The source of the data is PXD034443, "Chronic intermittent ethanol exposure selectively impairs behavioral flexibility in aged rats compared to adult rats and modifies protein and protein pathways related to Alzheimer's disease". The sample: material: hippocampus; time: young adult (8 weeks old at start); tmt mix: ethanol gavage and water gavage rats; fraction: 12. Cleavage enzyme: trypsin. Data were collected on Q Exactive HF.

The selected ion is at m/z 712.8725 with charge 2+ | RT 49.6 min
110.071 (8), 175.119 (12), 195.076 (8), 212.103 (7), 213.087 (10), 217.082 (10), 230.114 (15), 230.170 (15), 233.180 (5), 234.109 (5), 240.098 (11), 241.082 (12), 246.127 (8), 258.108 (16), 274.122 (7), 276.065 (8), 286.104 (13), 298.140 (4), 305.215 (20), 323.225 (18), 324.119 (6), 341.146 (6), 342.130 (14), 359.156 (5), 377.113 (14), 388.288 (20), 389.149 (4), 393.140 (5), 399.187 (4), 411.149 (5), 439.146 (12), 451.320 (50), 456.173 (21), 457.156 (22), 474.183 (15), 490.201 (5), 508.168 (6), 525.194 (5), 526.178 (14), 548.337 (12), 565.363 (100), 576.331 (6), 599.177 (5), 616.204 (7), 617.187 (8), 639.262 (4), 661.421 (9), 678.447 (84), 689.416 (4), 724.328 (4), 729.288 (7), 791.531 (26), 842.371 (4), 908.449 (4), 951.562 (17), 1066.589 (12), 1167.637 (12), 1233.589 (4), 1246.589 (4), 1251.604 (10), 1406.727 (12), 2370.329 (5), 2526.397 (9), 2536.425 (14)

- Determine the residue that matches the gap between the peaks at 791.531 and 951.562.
  The peaks are 160.031 apart, matching cysteine (C) with carbamidomethylation with residue mass 160.031.

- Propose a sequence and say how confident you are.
  QETDC(cam)LLNK(tmtpro)
P(correct): 0.99

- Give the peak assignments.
  451.320 is y1, 565.363 is y2, 678.447 is y3, 791.531 is y4, 951.562 is y5, 1066.589 is y6, 1167.637 is y7, 258.108 is b2, 359.156 is b3, 474.183 is b4, 548.337 is y2-NH3, 661.421 is y3-NH3, 240.098 is b2-H2O, 241.082 is b2-NH3, 341.146 is b3-H2O, 342.130 is b3-NH3, 456.173 is b4-H2O, 457.156 is b4-NH3, 616.204 is b5-H2O, 617.187 is b5-NH3, 729.288 is b6-H2O, 842.371 is b7-H2O, 230.114 is a2, 217.082 is TD internal, 246.127 is C(cam)L-CO internal, 274.122 is C(cam)L internal, 276.065 is DC(cam) internal, 377.113 is TDC(cam) internal, 389.149 is DC(cam)L internal, 305.215 is cleaved tag

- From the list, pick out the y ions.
  y1, y2, y3, y4, y5, y6 and y7.